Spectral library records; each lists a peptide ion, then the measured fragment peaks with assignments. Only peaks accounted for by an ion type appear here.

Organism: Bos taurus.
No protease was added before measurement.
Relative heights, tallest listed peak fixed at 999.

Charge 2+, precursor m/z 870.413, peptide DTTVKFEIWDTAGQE
101.071	66	Imm-Q
120.080	76	Imm-F
159.091	183	Imm-W
258.108	233	y2-H2O
259.092	278	y2-NH3
276.118	252	y2
300.118	172	b3-H2O
316.113	342	y3-NH3
318.128	163	b3
329.217	81	TVK internal
333.139	339	y3
358.170	106	TAGQ internal
399.187	121	b4-H2O
404.176	172	y4
417.197	214	b4
505.221	149	y5
518.296	209	KFEI internal
659.817	202	b11-H2O^2+
692.363	251	b6
806.333	238	y7
821.399	437	b7
934.485	999	b8
1120.566	476	b9
1235.589	434	b10
1336.643	717	b11
1407.667	242	b12
ID confidence: 99%